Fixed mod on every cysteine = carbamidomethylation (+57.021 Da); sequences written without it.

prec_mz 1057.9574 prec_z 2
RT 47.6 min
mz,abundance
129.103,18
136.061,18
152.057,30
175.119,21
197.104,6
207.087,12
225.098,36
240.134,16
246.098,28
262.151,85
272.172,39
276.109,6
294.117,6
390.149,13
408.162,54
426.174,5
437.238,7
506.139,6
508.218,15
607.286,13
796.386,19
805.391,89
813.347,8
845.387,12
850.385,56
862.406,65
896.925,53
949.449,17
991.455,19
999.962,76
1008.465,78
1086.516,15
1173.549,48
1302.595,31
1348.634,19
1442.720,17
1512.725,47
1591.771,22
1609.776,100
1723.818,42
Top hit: HSS(+79.97)NPPLESHVGWVMDSR
Confidence in the match: 98%
Could also be: none in contention
Formula: C87H132N27O31PS; Calculated mass: 2113.9041 Da; Mass error: -1.8 ppm; Bond coverage: 13 of 17; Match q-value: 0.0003; Species: Homo sapiens; Measured neutral mass: 2113.900 Da; Order taken from the database: H1-S2, P6-L7, G12-W13, M15-D16
Assigned peaks: 1609.776 -> y14 | 805.391 -> y14^2 | 262.151 -> y2 | 862.406 -> y15^2 | 850.385 -> y7 | 408.162 -> b4-98 | 896.925 -> y16-98^2 | 1173.549 -> y10 | 1512.725 -> y13 | 1723.818 -> y15 | 225.098 -> b2 | 1302.595 -> y11 | 1591.771 -> y14-18 | 175.119 -> y1 | 796.386 -> y14-18^2 | 949.449 -> y8 | 1086.516 -> y9 | 508.218 -> y4 | 607.286 -> y5 | 207.087 -> b2-18 | 437.238 -> internal PPLE | 506.139 -> b4 | 294.117 -> b3-98 | 197.104 -> a2

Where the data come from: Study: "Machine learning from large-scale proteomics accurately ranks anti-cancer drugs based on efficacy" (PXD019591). The sample comes from Homo sapiens. Conditions of this sample: material: cancer cell line. The peptides come from proteins digested with trypsin. The instrument in this experiment was Q Exactive Plus.